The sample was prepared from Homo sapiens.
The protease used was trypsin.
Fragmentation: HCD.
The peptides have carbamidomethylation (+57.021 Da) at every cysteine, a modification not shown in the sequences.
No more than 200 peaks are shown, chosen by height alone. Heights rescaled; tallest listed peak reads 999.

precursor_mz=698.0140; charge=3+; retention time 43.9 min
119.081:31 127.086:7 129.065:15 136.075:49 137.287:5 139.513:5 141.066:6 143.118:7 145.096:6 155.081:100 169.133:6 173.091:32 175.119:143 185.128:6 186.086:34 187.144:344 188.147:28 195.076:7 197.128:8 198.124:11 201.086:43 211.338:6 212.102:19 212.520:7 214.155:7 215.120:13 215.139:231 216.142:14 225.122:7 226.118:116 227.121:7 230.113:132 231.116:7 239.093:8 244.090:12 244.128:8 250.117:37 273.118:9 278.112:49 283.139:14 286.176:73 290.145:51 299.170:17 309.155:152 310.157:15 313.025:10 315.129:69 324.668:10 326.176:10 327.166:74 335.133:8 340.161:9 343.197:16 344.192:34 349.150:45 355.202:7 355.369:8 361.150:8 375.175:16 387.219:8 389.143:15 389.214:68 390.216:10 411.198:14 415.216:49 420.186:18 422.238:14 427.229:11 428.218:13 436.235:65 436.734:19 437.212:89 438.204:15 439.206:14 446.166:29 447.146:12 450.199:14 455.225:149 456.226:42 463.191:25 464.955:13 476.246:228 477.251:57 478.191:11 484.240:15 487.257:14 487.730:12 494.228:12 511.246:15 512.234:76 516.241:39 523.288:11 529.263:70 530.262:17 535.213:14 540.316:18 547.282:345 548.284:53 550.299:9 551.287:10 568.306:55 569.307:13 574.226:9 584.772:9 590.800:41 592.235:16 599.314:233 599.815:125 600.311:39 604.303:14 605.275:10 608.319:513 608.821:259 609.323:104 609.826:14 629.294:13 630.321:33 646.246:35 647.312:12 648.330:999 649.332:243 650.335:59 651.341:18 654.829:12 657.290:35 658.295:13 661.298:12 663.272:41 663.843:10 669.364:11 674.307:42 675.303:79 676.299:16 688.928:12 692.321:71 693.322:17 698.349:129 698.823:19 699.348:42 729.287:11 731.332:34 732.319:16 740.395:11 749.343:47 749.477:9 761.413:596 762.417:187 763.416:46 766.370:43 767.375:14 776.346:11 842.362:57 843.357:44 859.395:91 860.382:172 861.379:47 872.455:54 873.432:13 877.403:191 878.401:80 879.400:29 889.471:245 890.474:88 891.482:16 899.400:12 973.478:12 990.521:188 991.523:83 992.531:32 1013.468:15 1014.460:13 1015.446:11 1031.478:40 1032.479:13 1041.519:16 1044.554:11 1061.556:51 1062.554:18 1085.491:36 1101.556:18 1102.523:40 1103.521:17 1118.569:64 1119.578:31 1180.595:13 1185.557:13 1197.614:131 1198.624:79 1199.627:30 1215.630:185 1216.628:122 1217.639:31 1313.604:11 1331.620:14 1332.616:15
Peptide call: TLAENYGQPGATQITASVDR (near certain, 99%)
Precursor mass error: -1.5 ppm | Explained intensity: 84% | Bonds covered: 18 of 19 | Taxon: Homo sapiens | Residues the ladder does not order: T1-L2
Peak annotations:
127.086: internal-PG-CO
129.065: internal-GA
136.075: imm Y
145.096: internal-AT-CO
155.081: internal-PG
173.091: internal-AT
175.119: y1
185.128: internal-LA
186.086: internal-GQ
187.144: a2
188.147: a2 isotope
197.128: b2-H2O
198.124: internal-QP-CO
201.086: internal-AE
215.139: b2
216.142: b2 isotope
226.118: internal-QP
227.121: internal-QP isotope
230.113: y4-NH3 2+
244.090: internal-EN
250.117: internal-NY-CO
273.118: y2-NH3
278.112: internal-NY
283.139: internal-GQP
286.176: b3
290.145: y2
315.129: internal-AEN
324.668: y6 2+
327.166: internal-PGAT
335.133: internal-NYG
340.161: internal-GQPG
343.197: internal-TQI
349.150: internal-YGQ
389.214: y3
390.216: y3 isotope
415.216: b4
436.235: y8-H2O 2+
436.734: y8-H2O 2+ isotope
455.225: internal-PGATQ
456.226: internal-PGATQ isotope
463.191: internal-NYGQ
476.246: y4
477.251: y4 isotope
478.191: internal-AENY
511.246: b5-H2O
512.234: b5-NH3
529.263: b5
530.262: b5 isotope
547.282: y5
548.284: y5 isotope
568.306: internal-PGATQI
569.307: internal-PGATQI isotope
599.314: y12-H2O 2+
599.815: y12-H2O 2+ isotope
600.311: y12-H2O 2+ 2nd isotope
608.319: y12 2+
608.821: y12 2+ isotope
609.323: y12 2+ 2nd isotope
609.826: y12 2+ 3rd isotope
630.321: y6-H2O
648.330: y6
649.332: y6 isotope
650.335: y6 2nd isotope
651.341: y6 3rd isotope
674.307: b6-H2O
675.303: b6-NH3
692.321: b6
693.322: b6 isotope
731.332: b7-H2O
732.319: b7-NH3
749.343: b7
761.413: y7
762.417: y7 isotope
763.416: y7 2nd isotope
859.395: b8-H2O
860.382: b8-NH3
861.379: b8-NH3 isotope
877.403: b8
878.401: b8 isotope
879.400: b8 2nd isotope
889.471: y8
890.474: y8 isotope
891.482: y8 2nd isotope
990.521: y9
991.523: y9 isotope
992.531: y9 2nd isotope
1013.468: b10-H2O
1031.478: b10
1032.479: b10 isotope
1061.556: y10
1062.554: y10 isotope
1085.491: b11-NH3
1101.556: y11-NH3
1102.523: b11
1103.521: b11 isotope
1118.569: y11
1119.578: y11 isotope
1185.557: b12-H2O
1197.614: y12-H2O
1198.624: y12-H2O isotope
1199.627: y12-H2O 2nd isotope
1215.630: y12
1216.628: y12 isotope
1217.639: y12 2nd isotope
1313.604: b13-H2O
1331.620: b13
1332.616: b13 isotope